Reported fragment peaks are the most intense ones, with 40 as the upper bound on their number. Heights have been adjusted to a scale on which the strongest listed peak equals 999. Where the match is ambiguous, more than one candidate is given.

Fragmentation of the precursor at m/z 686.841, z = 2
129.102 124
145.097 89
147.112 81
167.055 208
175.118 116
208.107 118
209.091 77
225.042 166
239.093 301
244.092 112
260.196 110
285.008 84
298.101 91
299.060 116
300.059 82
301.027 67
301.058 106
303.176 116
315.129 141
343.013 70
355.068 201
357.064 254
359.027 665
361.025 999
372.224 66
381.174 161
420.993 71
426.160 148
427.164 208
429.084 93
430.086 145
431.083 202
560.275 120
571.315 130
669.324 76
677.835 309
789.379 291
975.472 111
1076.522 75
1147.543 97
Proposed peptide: QPATSVTQGAEQR
Assignment confidence: 99%
Alternative assignments: -
Modified residues: none; Molecular formula: C55H93N19O22; Calculated mass: 1371.6743 Da; Matched intensity: 23%; Bond coverage: 7 of 12; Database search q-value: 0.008; Protein match: Acetoacetate metabolism regulatory protein AtoC (atoC, A0A0K2GF92); Protein positions: 395-407; Protein's organism: Nitrospira moscoviensis; Order not shown by the fragments: Q1-P2, S5-V6, T7-Q8, G9-E11
Peak assignments:
175.118 y1
303.176 y2
560.275 y5
789.379 y7
975.472 y9
1076.522 y10
1147.543 y11
208.107 b2-H2O
209.091 b2-NH3
381.174 b4-NH3
677.835 p-H2O++

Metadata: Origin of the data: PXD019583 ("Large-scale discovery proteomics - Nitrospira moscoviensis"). The sample originates from Nitrospira moscoviensis. Conditions of this sample: run type: fraction series; strain: M-1; genome: NZ_CP011801.1; material: cells; medium: NOB mineral salts medium with nitrite; setting: membrane bioreactor, steady state; extract: soluble protein fraction, high pH reversed-phase fractionated; fraction: high pH fraction 1. Digestion protease: trypsin. The peptides were measured on Q Exactive.